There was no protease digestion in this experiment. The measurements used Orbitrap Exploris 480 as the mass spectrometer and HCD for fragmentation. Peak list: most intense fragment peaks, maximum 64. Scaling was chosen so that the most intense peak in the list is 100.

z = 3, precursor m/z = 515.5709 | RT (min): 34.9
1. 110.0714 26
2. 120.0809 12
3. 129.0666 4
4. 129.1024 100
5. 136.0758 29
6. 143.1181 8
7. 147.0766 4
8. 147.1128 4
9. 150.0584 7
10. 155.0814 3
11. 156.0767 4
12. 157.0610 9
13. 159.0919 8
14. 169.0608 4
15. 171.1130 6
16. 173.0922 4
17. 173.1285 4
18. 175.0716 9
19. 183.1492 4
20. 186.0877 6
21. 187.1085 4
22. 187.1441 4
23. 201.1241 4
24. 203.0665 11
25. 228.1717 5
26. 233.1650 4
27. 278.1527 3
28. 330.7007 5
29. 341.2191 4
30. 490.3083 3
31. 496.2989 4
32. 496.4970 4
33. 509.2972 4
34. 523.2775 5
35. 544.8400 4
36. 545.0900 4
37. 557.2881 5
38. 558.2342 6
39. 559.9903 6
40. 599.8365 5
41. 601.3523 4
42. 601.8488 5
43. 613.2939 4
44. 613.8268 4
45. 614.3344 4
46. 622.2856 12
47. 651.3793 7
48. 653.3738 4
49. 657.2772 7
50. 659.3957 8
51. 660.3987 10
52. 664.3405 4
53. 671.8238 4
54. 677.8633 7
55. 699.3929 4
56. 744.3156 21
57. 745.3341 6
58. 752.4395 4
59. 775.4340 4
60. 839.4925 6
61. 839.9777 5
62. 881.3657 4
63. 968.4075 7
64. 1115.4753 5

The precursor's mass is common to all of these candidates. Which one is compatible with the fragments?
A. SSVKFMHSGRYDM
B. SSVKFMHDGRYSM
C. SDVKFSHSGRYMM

(C)
Matched b and y ions: 2 for A, 2 for B and 10 for C.

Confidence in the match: almost certain
Assignments: 110.0714: H immonium, 120.0809: F immonium, 136.0758: Y immonium, 150.0584: y1, 175.0716: a2, 203.0665: b2, 558.2342: y9^2, 622.2856: y10^2, 657.2772: y5, 671.8238: y11^2, 744.3156: y6, 881.3657: y7, 968.4075: y8, 1115.4753: y9